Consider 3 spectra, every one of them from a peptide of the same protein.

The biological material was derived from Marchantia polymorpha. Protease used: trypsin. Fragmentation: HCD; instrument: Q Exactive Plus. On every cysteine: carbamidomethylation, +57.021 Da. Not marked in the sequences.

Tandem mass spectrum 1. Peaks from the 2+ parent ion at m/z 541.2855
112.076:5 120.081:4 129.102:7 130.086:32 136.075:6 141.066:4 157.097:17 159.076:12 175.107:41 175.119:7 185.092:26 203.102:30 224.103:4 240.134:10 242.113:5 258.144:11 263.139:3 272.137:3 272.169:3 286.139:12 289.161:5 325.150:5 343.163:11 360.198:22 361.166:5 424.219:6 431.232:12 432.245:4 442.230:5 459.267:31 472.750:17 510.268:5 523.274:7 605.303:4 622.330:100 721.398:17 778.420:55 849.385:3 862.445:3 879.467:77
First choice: TTTGVYVANR
Est. probability: 99%
Fragment ions:
112.076 5 ?
120.081 4 ?
129.102 7 GV-CO internal
130.086 32 ?
136.075 6 Y immonium
141.066 4 TG-H2O internal
157.097 17 GV internal
159.076 12 TG internal
175.107 41 a2
175.119 7 y1
185.092 26 b2-H2O
203.102 30 b2
224.103 4 ?
240.134 10 TGV-H2O internal
242.113 5 ?
258.144 11 TGV internal
263.139 3 VY internal
272.137 3 y2-NH3
272.169 3 ?
286.139 12 b3-H2O
289.161 5 y2
325.150 5 ?
343.163 11 b4-H2O
360.198 22 y3
361.166 5 ?
424.219 6 ?
431.232 12 y8-H2O^2+
432.245 4 ?
442.230 5 b5-H2O
459.267 31 y4
472.750 17 ?
510.268 5 ?
523.274 7 ?
605.303 4 ?
622.330 100 y5
721.398 17 y6
778.420 55 y7
849.385 3 ?
862.445 3 y8-NH3
879.467 77 y8

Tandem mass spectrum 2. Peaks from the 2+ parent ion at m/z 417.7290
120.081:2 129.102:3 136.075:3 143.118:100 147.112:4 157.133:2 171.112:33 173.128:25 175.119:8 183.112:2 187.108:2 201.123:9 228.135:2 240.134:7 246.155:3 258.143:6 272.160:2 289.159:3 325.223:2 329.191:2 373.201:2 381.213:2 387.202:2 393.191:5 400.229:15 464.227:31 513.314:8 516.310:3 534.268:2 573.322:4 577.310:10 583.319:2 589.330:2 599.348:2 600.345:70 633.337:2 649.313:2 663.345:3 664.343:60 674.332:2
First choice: AVSLAM(ox)AR
Est. probability: 99%
Fragment ions:
120.081 2 ?
129.102 3 ?
136.075 3 ?
143.118 100 a2
147.112 4 ?
157.133 2 ?
171.112 33 b2
173.128 25 SL-CO internal
175.119 8 y1
183.112 2 SL-H2O internal
187.108 2 VS internal
201.123 9 SL internal
228.135 2 ?
240.134 7 b3-H2O
246.155 3 y2
258.143 6 b3
272.160 2 SLA internal
289.159 3 y5^2+
325.223 2 ?
329.191 2 y3-CH4SO
373.201 2 y7-H2O^2+
381.213 2 ?
387.202 2 ?
393.191 5 y3
400.229 15 y4-CH4SO
464.227 31 y4
513.314 8 y5-CH4SO
516.310 3 ?
534.268 2 ?
573.322 4 ?
577.310 10 y5
583.319 2 ?
589.330 2 ?
599.348 2 ?
600.345 70 y6-CH4SO
633.337 2 ?
649.313 2 ?
663.345 3 ?
664.343 60 y6
674.332 2 ?

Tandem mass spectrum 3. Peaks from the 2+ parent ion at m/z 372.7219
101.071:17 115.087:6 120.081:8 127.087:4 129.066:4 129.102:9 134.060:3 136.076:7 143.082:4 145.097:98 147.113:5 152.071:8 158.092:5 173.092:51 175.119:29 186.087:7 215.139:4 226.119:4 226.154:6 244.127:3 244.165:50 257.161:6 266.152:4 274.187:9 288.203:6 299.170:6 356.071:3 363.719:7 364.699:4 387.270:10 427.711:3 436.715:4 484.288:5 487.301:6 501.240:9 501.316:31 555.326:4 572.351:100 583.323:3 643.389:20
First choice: TAANIVR
Est. probability: 99%
Fragment ions:
101.071 17 ?
115.087 6 AA-CO internal
120.081 8 ?
127.087 4 ?
129.066 4 ?
129.102 9 ?
134.060 3 ?
136.076 7 ?
143.082 4 AA internal
145.097 98 a2
147.113 5 ?
152.071 8 ?
158.092 5 y1-NH3
173.092 51 b2
175.119 29 y1
186.087 7 AN internal
215.139 4 ?
226.119 4 b3-H2O
226.154 6 ?
244.127 3 b3
244.165 50 ?
257.161 6 y2-NH3
266.152 4 ?
274.187 9 y2
288.203 6 ?
299.170 6 ANI internal
356.071 3 ?
363.719 7 parent-H2O^2+
364.699 4 ?
387.270 10 y3
427.711 3 ?
436.715 4 ?
484.288 5 y4-NH3
487.301 6 ?
501.240 9 ?
501.316 31 y4
555.326 4 y5-NH3
572.351 100 y5
583.323 3 ?
643.389 20 y6

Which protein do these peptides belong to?
Proteasome subunit beta (AXG93_1772s1000, A0A176WGP5).

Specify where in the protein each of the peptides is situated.
TTTGVYVANR (36-45), TAANIVR (94-100), AVSLAMAR (175-182).

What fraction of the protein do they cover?
25 of 228 residues covered (11%).